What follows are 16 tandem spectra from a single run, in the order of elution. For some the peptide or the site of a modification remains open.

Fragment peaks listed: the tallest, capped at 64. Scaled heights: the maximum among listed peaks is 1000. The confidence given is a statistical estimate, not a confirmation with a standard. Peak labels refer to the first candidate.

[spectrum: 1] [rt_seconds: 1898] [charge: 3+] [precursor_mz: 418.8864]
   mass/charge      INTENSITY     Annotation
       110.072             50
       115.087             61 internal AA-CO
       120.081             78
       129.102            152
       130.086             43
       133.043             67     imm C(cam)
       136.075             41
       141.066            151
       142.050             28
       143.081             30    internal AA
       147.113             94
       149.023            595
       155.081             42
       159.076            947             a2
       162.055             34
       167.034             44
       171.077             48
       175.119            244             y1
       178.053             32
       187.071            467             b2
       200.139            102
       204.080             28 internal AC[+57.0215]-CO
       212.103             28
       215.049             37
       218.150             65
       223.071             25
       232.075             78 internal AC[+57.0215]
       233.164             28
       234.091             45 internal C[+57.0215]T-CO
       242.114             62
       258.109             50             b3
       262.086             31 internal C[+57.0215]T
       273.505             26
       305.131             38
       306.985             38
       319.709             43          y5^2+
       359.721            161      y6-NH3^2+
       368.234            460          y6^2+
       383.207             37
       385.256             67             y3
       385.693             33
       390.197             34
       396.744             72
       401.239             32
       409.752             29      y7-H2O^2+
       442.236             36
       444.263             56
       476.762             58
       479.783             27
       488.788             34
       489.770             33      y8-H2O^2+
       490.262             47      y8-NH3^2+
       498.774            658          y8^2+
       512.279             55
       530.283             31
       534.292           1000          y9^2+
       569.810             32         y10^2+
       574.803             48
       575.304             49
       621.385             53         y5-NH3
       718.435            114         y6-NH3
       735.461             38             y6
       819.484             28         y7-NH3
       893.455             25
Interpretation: DAAC[+57.0215]TPPRPLR at M+1 (prob. 99%)
Taxon: Felis catus

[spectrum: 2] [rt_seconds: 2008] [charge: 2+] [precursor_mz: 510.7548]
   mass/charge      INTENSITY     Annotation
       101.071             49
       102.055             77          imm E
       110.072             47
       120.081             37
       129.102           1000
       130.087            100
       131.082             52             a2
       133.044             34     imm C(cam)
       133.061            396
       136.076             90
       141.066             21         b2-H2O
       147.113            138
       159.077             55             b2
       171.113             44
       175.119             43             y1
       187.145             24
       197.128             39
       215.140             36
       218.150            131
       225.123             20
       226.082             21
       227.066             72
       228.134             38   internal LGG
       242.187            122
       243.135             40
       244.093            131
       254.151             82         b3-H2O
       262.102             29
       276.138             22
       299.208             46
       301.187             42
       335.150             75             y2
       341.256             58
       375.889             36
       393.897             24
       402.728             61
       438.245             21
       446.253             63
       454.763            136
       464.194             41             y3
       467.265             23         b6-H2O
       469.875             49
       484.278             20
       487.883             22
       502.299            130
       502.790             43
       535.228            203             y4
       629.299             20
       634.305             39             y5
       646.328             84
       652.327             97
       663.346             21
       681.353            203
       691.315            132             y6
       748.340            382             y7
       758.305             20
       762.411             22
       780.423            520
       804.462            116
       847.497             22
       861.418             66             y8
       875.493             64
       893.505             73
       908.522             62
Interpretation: GTLGGVAEC[+57.0215]R at M+1 (prob. 90%)

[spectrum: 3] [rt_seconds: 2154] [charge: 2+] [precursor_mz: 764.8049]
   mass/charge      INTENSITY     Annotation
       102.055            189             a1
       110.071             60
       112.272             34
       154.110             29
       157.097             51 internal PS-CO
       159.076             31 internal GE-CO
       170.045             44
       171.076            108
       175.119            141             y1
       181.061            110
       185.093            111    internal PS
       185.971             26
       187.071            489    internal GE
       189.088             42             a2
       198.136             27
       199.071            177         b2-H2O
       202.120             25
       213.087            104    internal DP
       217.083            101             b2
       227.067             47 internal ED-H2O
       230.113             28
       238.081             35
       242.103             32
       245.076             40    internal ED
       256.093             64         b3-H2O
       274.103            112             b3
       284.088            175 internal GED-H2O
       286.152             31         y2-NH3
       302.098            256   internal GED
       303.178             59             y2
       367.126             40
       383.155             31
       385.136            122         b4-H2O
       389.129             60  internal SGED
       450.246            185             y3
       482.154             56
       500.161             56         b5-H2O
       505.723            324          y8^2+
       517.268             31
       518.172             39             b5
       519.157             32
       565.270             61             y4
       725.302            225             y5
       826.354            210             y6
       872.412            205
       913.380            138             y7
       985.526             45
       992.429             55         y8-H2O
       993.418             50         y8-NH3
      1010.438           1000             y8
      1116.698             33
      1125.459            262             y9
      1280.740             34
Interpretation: ESGEDPSTC[+57.0215]DFQR at M+1 (prob. 99%)
Taxon: Felis catus

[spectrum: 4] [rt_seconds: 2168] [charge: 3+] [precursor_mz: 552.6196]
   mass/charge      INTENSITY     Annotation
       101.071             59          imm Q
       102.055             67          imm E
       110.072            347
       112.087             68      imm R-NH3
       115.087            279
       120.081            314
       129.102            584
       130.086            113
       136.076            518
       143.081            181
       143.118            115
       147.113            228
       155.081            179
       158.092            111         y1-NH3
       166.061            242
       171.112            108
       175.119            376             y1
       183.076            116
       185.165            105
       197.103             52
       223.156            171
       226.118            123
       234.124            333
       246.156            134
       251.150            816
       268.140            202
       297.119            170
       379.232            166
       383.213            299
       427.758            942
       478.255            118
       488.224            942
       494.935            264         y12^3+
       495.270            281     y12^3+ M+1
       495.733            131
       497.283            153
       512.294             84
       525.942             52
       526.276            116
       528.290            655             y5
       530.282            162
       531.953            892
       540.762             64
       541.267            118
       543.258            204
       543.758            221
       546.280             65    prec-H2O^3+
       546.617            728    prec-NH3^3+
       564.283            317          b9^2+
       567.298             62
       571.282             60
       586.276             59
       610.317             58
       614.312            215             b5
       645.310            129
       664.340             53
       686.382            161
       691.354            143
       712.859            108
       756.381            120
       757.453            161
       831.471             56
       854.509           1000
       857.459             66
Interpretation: GDRVWIERDPAQGR at M+1 (prob. 45%); alternatively anything else (prob. 55%)

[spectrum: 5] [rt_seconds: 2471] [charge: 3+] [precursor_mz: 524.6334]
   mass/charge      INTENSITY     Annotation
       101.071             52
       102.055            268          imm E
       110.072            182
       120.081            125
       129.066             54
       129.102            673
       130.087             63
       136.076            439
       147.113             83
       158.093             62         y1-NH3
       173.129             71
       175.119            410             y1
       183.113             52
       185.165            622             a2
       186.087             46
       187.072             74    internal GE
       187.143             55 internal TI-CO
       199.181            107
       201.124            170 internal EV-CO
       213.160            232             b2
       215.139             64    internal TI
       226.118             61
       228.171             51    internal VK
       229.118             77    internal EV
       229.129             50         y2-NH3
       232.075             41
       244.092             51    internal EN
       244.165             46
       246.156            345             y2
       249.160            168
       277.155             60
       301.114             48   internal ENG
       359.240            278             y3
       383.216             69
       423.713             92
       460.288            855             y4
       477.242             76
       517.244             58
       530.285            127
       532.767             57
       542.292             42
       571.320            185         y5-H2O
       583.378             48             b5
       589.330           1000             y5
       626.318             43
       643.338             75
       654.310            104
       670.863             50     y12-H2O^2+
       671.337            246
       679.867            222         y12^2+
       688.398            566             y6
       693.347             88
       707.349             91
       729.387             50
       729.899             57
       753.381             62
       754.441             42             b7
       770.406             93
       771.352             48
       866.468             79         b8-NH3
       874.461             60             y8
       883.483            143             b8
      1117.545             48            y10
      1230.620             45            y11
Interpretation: IVKLENGEVETIAR at M+1 (prob. 99%)
Taxon: Felis catus

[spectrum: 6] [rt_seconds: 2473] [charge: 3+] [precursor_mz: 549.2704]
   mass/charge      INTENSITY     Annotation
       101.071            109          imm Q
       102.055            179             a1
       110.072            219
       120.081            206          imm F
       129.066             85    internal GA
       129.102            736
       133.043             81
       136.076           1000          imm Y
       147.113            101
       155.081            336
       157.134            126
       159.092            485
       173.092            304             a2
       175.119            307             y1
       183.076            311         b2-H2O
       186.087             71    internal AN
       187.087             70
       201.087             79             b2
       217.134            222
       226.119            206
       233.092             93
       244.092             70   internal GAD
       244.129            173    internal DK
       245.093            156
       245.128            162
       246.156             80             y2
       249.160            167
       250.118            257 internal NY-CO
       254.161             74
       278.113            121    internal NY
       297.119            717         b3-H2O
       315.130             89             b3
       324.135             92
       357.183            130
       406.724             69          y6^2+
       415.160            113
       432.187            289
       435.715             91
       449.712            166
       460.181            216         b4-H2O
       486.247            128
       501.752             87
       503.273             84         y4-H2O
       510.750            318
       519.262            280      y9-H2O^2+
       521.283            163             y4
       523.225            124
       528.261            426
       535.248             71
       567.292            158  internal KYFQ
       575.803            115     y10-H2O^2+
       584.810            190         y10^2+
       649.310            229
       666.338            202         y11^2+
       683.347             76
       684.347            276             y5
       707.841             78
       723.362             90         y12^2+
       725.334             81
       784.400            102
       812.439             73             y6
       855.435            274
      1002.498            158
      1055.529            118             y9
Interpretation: EANYIGADKYFQAR (prob. 75%); alternatively anything else (prob. 25%)

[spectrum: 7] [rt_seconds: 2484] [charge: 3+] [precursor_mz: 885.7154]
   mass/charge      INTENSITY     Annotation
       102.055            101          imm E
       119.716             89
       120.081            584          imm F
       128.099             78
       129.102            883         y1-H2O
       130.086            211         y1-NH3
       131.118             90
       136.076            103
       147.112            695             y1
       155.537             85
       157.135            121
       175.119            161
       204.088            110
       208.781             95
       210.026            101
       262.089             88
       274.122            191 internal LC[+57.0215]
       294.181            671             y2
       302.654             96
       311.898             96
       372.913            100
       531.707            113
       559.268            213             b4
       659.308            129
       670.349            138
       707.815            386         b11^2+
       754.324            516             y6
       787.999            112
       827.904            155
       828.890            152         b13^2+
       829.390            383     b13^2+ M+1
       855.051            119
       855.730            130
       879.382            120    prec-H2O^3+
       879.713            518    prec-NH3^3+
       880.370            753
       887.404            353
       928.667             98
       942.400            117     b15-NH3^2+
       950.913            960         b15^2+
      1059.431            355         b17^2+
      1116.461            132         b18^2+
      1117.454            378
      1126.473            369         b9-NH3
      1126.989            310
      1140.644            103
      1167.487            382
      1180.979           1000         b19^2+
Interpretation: RLC[+57.0215]EPTEPC[+57.0215]RDLEEDC[+57.0215]GNEFK at M+1 (prob. 90%)
Taxon: Felis catus

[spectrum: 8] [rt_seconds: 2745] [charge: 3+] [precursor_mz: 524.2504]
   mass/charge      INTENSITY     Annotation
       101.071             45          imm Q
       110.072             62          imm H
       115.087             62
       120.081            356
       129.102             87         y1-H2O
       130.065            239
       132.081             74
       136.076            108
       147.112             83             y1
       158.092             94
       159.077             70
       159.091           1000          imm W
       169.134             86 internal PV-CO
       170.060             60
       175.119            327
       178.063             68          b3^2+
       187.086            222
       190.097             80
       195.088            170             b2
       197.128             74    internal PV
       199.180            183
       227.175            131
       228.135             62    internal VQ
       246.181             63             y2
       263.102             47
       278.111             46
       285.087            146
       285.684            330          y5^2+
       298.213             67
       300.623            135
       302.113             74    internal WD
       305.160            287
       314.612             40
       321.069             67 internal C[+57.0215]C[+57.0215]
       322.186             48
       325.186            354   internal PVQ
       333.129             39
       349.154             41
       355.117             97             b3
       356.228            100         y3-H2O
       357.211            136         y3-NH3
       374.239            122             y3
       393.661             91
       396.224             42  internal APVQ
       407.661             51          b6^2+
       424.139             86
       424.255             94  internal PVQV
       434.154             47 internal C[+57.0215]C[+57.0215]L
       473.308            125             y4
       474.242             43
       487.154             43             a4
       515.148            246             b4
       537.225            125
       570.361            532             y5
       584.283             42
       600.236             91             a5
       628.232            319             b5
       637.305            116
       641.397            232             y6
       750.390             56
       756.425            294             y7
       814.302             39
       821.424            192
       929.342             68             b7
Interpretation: GHC[+57.0215]C[+57.0215]LWDAPVQVK at M+1 (prob. 99%)
Taxon: Felis catus

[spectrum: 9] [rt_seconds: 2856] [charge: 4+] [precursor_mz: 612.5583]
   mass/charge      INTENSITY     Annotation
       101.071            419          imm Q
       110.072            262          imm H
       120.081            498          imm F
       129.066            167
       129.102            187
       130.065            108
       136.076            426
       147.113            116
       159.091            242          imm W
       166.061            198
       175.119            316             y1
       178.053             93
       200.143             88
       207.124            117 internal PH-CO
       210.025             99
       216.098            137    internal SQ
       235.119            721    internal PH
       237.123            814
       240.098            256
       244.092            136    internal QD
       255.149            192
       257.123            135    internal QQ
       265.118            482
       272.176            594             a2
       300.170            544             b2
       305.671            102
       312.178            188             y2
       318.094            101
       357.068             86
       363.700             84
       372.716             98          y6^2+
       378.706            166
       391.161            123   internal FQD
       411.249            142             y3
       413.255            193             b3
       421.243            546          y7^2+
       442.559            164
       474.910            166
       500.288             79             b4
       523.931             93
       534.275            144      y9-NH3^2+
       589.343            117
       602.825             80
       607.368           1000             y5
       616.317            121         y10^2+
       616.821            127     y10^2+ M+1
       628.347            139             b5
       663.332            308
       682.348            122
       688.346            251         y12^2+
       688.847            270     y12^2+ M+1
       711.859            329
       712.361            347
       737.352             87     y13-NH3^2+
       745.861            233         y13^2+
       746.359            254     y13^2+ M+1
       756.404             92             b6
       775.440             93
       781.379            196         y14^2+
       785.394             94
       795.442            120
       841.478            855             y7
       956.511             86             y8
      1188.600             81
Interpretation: WLLSQQQADGSFQDPHPVVHR at M+2 (prob. 99%)
Taxon: Felis catus

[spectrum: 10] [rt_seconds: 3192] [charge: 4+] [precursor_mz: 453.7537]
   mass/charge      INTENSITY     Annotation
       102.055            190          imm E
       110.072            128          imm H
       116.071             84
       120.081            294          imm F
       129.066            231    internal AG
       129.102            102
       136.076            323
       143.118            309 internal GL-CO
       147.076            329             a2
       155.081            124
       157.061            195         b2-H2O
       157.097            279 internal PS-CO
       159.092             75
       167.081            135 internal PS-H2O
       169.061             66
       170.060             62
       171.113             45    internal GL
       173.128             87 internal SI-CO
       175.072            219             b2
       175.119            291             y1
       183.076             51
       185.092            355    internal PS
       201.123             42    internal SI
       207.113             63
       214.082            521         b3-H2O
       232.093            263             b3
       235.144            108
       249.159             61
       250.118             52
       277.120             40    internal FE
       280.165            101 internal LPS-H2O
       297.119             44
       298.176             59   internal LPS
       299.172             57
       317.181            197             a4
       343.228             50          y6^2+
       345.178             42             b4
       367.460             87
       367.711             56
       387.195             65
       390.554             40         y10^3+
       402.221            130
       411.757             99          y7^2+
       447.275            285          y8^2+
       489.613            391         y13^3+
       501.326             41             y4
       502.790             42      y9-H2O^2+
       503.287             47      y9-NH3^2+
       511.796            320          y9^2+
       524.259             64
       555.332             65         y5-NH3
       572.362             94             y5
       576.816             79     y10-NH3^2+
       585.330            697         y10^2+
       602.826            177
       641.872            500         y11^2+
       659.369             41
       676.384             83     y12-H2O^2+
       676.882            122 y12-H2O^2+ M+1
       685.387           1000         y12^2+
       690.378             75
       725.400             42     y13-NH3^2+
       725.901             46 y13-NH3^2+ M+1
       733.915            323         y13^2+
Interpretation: SSGLPSIFEAHIAGLRR at M+1 (prob. 99%)
Taxon: Felis catus

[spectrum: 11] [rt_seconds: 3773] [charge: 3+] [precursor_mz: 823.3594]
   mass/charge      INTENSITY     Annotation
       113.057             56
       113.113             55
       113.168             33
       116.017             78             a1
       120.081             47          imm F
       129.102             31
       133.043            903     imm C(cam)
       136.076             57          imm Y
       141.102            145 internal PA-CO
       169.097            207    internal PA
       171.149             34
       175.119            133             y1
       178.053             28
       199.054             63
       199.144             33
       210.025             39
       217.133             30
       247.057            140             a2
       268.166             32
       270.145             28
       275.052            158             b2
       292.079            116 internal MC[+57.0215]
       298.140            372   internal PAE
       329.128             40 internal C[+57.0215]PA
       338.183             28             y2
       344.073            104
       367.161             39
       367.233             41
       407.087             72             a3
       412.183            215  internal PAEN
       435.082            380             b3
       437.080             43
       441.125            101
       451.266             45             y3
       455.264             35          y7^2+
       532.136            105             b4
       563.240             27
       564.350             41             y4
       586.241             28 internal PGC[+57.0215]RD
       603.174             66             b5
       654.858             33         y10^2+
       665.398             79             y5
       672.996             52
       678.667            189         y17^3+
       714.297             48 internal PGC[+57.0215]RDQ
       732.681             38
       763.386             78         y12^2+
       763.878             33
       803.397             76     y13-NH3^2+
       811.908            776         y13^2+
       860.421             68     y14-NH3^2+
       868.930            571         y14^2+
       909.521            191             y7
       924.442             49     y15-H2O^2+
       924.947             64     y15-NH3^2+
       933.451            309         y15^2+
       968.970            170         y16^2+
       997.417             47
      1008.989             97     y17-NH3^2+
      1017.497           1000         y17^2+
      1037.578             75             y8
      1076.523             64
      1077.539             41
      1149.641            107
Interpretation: C[+39.9949]MC[+57.0215]PAENPGC[+57.0215]RDQPFTILYR (prob. 75%); alternatively anything else (prob. 25%)

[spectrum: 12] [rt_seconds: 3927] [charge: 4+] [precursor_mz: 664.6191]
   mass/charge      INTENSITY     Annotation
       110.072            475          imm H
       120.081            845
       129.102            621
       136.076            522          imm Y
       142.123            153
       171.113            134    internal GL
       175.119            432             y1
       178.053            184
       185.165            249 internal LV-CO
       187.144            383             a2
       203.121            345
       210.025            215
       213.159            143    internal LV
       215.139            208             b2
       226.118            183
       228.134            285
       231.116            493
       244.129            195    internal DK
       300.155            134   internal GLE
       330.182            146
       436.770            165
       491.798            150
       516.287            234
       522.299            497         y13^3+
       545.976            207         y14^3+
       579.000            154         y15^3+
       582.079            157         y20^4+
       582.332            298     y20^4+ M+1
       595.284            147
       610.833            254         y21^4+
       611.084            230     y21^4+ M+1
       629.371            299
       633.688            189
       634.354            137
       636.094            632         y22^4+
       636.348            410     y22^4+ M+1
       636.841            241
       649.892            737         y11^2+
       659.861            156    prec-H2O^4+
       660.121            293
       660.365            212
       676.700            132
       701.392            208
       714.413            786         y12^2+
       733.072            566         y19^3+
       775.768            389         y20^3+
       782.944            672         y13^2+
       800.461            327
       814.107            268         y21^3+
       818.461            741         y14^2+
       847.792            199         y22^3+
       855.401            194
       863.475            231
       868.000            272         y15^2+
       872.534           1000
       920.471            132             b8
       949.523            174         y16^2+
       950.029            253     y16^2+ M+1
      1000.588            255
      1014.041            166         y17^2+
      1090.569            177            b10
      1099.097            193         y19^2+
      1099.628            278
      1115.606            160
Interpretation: ITDKGLEYVAHEGLVTLREELLR at M+1 (prob. 99%)
Taxon: Felis catus

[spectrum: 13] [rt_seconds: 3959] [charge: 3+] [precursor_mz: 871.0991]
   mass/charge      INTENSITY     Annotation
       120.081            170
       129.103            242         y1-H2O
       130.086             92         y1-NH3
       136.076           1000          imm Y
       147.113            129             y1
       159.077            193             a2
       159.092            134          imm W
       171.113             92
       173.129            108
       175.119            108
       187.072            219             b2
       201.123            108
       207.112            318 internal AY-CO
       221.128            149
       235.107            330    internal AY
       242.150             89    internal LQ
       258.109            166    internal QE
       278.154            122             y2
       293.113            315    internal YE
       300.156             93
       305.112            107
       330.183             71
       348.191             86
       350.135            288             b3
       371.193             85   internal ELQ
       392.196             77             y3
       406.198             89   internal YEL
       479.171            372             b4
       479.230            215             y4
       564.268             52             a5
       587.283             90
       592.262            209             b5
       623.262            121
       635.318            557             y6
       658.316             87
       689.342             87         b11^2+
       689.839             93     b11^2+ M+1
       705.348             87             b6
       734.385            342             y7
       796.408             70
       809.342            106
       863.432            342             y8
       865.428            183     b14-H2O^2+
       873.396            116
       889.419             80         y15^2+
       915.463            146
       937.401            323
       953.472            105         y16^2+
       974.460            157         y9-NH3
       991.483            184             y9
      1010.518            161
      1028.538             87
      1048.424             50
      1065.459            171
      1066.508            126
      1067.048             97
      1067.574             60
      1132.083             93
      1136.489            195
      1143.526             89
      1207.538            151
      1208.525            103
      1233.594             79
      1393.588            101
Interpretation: DAYELLKDKWDELQEVGVSNMK at M+1 (prob. 99%)
Taxon: Felis catus

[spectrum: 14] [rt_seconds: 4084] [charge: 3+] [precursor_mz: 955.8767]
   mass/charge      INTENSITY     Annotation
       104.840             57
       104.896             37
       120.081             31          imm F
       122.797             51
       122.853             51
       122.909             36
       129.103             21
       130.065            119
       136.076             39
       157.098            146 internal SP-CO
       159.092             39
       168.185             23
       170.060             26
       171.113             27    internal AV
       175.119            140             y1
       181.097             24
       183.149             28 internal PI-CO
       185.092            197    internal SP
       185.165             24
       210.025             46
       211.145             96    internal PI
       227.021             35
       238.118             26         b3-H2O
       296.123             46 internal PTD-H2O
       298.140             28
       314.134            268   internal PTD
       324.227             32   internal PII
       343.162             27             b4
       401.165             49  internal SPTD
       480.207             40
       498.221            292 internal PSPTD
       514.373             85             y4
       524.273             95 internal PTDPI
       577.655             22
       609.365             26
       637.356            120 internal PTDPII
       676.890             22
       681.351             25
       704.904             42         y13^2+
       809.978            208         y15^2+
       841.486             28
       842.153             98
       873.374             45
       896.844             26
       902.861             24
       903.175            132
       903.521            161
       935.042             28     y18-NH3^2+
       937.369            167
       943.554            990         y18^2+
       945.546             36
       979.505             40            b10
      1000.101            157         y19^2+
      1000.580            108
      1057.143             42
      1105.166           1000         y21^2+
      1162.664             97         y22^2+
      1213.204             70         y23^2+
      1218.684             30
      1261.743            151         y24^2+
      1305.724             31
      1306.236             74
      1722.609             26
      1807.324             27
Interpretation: ASPSPTDPIIPAVPIGPPPAGFRDILLR at M+1 (prob. 90%)
Taxon: Felis catus

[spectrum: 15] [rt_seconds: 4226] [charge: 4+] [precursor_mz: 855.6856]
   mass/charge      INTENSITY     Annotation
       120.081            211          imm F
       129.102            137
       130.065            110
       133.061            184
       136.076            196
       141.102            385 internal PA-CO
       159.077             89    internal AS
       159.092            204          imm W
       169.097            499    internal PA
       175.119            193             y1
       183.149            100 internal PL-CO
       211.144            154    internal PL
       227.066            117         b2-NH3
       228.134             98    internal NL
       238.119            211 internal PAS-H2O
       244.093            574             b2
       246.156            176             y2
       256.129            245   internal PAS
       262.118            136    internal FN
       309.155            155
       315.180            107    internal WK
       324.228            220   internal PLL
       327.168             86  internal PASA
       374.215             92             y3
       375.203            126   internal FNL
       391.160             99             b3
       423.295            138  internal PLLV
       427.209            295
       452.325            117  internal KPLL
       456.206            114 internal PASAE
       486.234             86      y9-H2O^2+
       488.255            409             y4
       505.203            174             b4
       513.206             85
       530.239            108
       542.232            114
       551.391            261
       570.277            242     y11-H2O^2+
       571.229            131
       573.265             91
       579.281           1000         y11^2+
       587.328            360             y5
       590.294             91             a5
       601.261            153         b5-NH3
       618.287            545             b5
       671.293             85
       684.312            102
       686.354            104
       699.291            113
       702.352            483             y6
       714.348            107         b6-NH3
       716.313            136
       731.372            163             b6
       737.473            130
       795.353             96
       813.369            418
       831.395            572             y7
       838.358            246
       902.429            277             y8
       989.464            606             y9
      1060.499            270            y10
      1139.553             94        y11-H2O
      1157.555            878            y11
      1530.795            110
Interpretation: DQFNLISFSGDATQWKPLLVPASAEDVNQAR at M+2 (prob. 99%)
Taxon: Felis catus

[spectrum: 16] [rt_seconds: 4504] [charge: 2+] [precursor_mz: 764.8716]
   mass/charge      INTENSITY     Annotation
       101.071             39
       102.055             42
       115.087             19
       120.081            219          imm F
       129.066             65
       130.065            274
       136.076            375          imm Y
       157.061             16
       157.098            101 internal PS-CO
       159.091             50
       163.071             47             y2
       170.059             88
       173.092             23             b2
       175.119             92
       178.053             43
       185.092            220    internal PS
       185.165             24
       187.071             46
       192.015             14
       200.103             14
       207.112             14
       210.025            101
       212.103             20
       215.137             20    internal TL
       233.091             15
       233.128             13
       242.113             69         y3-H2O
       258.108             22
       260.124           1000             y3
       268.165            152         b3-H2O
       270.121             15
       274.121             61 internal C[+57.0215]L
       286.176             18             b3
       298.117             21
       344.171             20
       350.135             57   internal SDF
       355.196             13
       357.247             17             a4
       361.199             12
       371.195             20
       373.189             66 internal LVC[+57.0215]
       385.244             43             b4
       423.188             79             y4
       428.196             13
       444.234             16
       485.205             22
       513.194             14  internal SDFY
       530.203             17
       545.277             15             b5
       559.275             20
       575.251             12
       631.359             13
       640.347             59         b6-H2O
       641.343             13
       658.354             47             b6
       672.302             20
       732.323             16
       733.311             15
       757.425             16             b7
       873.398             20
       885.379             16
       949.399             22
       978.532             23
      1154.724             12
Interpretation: ATLVC[+57.0215]LVSDFYPSG (prob. 99%)

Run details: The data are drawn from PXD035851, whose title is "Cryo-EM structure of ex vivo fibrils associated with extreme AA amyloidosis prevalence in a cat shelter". Sample organism: Felis catus. The sample: strain: domestic short hair; material: kidney; health: AA amyloidosis with renal failure; setting: animal shelter. Proteolysis: trypsin. Tandem mass spectra were obtained on Q Exactive by means of HCD fragmentation.